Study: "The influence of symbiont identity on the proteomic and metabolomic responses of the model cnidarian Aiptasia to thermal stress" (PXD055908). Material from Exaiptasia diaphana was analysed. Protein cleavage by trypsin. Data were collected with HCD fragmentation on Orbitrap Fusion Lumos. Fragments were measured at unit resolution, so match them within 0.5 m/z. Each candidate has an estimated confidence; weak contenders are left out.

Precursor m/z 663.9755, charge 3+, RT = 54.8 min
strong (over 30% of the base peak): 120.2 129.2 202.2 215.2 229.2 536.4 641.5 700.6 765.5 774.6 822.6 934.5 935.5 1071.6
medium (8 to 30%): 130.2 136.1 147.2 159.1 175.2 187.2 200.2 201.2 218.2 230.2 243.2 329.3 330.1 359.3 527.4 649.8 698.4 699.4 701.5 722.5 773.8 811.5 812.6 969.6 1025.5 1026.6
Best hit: C[Pyro-carbamidomethyl]VSNFTQVHPDYGNGIAK [0.75] / none of these [0.25]
Measured neutral mass: 1988.905 Da
Labelled peaks: y(1) 147.2; y(2) 218.2; y(7) 722.5; y(9) 934.5; y(10) 1071.6; y(10)^2 536.4; y(12)^2 649.8; y(13)^2 700.6; y(14)^2 773.8; b(2) 243.2; b(3) 330.1; y(1)-H2O 129.2; y(2)-H2O 200.2; y(2)-NH3 201.2; y(10)-H2O^2 527.4; a(2) 215.2; imm F 120.2; imm Y 136.1; y(9)+i 935.5